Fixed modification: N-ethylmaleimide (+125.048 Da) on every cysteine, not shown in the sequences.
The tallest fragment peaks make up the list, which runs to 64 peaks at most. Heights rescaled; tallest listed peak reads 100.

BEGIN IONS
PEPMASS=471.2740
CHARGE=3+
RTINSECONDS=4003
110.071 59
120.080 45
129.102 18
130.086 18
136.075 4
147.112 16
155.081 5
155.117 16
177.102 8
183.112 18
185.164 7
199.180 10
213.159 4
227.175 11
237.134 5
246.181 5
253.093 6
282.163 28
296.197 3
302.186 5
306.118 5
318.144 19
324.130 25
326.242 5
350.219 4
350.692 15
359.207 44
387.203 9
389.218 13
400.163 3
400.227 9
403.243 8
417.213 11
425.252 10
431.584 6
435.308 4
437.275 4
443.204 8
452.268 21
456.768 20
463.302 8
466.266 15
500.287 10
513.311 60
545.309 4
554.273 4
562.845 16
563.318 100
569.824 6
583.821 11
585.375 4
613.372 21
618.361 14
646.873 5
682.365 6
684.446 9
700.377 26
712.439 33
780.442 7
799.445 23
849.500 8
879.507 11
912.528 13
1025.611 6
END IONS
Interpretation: GFT(-h2o)VLLVHPGYVK
Confidence in the match: probable, 85%
PTMs: dehydration on T3 | Backbone bonds with an ion: 11 of 12 | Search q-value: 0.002 | Stretches of unproven order: G10-Y11
Fragment assignments:
imm. H 110.071
imm. F 120.080
y1-H2O 129.102
y1-NH3 130.086
imm. Y 136.075
y1 147.112
int. PG 155.081
int. T(-h2o)V-CO 155.117
a2 177.102
int. T(-h2o)V 183.112
int. VL-CO 185.164
int. LL-CO 199.180
int. VL 213.159
int. LL 227.175
int. VH 237.134
y2 246.181
y5^2 282.163
int. T(-h2o)VL 296.197
int. PGY 318.144
int. VLL 326.242
int. LVH 350.219
y6^2 350.692
a4 359.207
b4 387.203
y7^2 400.227
y11^3 403.243
int. PGYV 417.213
b8^2 425.252
y12^3 452.268
y8^2 456.768
int. LLVH 463.302
y4 466.266
b5 500.287
y9^2 513.311
y10^2 562.845
y5 563.318
b11^2 583.821
a6 585.375
b6 613.372
a7 684.446
y6 700.377
b7 712.439
y7 799.445
b8 849.500
y8 912.528
y9 1025.611

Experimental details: The study's record names Yarrowia lipolytica and Rhodotorula toruloides. Sample details: strain: IFO0880; material: cells; method: label-free data-dependent acquisition, Orbitrap Fusion Lumos. Peptides were generated by digestion with trypsin. Ions fragmented via HCD.